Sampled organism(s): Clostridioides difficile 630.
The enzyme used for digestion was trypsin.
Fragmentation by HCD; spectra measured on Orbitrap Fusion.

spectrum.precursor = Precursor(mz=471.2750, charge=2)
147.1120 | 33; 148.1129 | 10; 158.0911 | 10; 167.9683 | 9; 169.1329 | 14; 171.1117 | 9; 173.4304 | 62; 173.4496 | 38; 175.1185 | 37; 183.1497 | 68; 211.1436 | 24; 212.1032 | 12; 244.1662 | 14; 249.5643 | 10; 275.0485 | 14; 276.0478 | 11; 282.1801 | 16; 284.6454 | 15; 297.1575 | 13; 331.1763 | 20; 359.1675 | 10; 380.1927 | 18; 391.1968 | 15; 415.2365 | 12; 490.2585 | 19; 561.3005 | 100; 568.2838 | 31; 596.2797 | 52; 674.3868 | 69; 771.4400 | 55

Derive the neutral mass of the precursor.
Result 940.535 Da; calc: (m/z − 1.00728) × 2.

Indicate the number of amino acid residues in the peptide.
A total of 9 residues.

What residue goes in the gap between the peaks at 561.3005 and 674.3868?
They sit 113.0863 apart, and that matches leucine or isoleucine (L/I) (residue mass 113.0841).

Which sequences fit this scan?
AVPLAVSER, very strong, 99%

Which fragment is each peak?
158.0911 y1-NH3 | 171.1117 b2 | 175.1185 y1 | 282.1801 int(PLA) | 391.1968 y3 | 490.2585 y4 | 561.3005 y5 | 674.3868 y6 | 771.4400 y7

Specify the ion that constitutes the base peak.
At m/z 561.3005 the ion is y5, which denotes the last 5 residues (AVSER), charge 1+.

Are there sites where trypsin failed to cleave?
Missed cleavages: none.

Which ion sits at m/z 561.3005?
That's y5 at m/z 561.3005, in other words the last 5 residues (AVSER), charge 1+.